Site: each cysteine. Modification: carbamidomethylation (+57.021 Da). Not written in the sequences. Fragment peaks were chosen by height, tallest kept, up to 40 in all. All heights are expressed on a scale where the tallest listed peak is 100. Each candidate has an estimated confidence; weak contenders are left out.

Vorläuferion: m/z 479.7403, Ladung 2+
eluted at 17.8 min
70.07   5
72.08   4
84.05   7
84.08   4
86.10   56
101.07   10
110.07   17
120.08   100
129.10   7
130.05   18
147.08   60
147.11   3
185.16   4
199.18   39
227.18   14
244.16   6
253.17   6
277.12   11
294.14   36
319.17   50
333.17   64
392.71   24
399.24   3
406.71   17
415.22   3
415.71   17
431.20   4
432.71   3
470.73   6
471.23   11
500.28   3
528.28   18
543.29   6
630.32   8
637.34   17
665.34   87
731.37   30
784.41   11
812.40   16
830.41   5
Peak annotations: y1 +Q (147.08); y2 +F (294.14); y3 +H (431.20); b3 +LRE (399.24); b4 +E (528.28); b5 +H (665.34); b5++ (333.17); b6 +F (812.40); b6++ (406.71); y1-NH3 (130.05); y2-NH3 (277.12); b2-NH3 (253.17); a4 (500.28); a5 (637.34); a6 (784.41); parent-H2O++ (470.73); parent-NH3++ (471.23); imm. E-H2O (84.05); imm. L/I (86.10); imm. Q (101.07); imm. H (110.07); imm. F (120.08)
Peptide candidates:
  LREEHFQ: 0.98
PTMs: none; Precursor mass error: -0.8 ppm; Explained intensity: 71%; Backbone bonds with an ion: 4 of 6; Precursor neutral mass: 957.466 Da

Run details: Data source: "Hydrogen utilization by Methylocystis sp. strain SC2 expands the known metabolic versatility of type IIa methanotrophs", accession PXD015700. Source organism: Methylocystis hydrogenophila. Recorded for this sample: strain: SC2; material: cells. Proteolytic enzyme: trypsin. Analysis was carried out on Q Exactive.